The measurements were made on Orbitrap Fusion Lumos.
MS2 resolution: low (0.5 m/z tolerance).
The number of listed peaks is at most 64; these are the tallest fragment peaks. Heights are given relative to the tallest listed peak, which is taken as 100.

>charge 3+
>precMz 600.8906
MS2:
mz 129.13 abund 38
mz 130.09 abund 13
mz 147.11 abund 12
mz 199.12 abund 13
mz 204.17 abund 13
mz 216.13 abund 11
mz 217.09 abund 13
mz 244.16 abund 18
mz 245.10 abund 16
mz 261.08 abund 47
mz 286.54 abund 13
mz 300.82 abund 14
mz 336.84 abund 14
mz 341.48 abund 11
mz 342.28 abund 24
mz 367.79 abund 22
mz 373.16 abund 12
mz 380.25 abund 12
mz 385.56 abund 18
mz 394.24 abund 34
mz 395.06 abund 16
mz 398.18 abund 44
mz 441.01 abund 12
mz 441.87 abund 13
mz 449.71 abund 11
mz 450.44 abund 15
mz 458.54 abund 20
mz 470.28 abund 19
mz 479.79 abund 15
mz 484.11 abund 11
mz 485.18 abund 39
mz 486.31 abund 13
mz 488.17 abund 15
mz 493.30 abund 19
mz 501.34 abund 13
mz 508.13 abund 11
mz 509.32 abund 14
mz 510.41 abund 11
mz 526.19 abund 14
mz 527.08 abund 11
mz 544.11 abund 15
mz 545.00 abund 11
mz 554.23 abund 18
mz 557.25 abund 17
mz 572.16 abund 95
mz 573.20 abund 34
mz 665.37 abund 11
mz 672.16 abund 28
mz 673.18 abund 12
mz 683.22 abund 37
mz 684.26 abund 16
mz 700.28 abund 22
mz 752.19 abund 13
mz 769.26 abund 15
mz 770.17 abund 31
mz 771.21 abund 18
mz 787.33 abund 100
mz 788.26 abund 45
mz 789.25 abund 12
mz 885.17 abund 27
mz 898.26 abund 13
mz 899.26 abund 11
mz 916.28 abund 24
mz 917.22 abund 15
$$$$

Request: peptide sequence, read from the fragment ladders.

Precursor m/z 600.8906 at 3+ works out to 1799.650 Da neutral mass.

y ladder (C-terminus first), start = water + proton (19.018):
y1 147.11: +128.09 = K/Q
y2 204.17: +57.06 = G
y3 261.08: +56.91 = G
y4 398.18: +137.10 = H
y5 485.18: +87.00 = S
y6 572.16: +86.98 = S
y7 700.28: +128.12 = K/Q
y8 787.33: +87.05 = S
From the last y ion up to MH+: 1013.33 = an unread stretch

With a proton (1.007) as the starting point, the b ladder from the N-terminus reads:
b? 373.16: +372.15 = a mass that would fit W + W
b? 488.17: +115.01 = D
b? 770.17: +282.00 = an unread stretch
b? 885.17: +115.00 = D

From b 885.17, y 787.33 and the neutral mass: 129.16 = E

Result: <372.15>D<282.00>DES(K/Q)SSHGG(K/Q), incomplete where a mass is shown.

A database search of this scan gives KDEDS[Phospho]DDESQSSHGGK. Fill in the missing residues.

Gap 372.15 -> KDE (372.164)
Gap 282.00 -> S[Phospho]D (282.025)
Its calculated mass is 1799.648 Da, and the precursor gives 1799.650.

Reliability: very strong
What each peak is:
ion	m/z
y1-H2O	129.13
y1	147.11
y2	204.17
a2	216.13
y3	261.08
y6 2+	286.54
b3	373.16
y8 2+ or b7-H3PO4 2+	394.24
y4	398.18
b8-H3PO4 2+ or y9 2+	458.54
y5	485.18
y5 M+1	486.31
b4	488.17
y6-H2O	554.23
b5-H3PO4	557.25
y6	572.16
y6 M+1	573.20
b6-H3PO4	672.16
b6-H3PO4 M+1	673.18
y7-NH3	683.22
y7-NH3 M+1	684.26
y7	700.28
b6-H2O	752.19
b6	770.17
b6 M+1	771.21
y8	787.33
y8 M+1	788.26
b7	885.17
y9 or b8-H3PO4	916.28